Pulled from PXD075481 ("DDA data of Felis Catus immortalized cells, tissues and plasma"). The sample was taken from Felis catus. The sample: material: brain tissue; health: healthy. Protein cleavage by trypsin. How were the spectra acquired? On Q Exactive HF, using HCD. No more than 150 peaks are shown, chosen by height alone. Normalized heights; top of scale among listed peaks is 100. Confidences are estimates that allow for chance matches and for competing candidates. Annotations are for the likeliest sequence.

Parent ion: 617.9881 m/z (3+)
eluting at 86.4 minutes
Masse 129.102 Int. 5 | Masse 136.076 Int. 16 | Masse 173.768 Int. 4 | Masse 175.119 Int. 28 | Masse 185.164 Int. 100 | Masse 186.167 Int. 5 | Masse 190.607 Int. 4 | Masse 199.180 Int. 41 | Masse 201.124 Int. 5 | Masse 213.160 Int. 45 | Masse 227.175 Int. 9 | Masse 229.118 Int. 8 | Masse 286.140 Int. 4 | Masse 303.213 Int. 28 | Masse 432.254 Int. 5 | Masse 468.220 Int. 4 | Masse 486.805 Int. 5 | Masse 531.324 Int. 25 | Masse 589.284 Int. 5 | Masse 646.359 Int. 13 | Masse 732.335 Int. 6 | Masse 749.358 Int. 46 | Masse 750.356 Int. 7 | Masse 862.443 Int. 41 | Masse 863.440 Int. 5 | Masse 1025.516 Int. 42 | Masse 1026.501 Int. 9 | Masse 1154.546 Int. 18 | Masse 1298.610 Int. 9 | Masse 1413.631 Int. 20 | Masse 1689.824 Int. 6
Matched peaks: immonium Y 136.076 | y1 175.119 | a2 185.164 | a2 iso1 186.167 | int(IL-CO) 199.180 | int(LD-CO) 201.124 | b2 213.160 | int(IL) 227.175 | int(LD) 229.118 | int(LDG) 286.140 | y2 303.213 | y3 432.254 | y4 531.324 | y5 646.359 | y6-NH3 732.335 | y6 749.358 | y6 iso1 750.356 | y7 862.443 | y7 iso1 863.440 | y8 1025.516 | y9 1154.546 | y11 1298.610 | y12 1413.631
Match: VILLDGSEYICDVEKR
Match probability: 0.99
Modifications: none | Molecular formula: C81H134N20O27S | Mass error: -1.3 ppm | Matched intensity: 93% | Cleavages seen: 12 of 15 | Species: Felis catus